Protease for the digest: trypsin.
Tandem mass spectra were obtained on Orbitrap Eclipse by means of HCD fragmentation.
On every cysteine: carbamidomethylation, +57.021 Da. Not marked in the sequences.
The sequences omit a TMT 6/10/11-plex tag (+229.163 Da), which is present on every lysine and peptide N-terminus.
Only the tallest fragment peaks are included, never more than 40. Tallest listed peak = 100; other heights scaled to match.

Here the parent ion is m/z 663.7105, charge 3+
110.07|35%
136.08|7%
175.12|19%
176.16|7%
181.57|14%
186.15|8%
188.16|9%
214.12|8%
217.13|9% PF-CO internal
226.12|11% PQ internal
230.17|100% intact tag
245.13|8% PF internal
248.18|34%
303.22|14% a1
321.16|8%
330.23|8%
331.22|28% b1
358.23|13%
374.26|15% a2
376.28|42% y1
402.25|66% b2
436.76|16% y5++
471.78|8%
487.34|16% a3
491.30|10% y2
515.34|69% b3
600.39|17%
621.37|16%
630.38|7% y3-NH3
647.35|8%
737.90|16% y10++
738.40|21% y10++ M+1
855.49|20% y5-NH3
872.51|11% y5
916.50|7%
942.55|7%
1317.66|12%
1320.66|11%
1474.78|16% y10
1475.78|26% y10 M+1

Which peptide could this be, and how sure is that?
1. TAIPFTQEPQRDK - 0.99

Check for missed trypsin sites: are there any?
Total missed: 1 (after R11).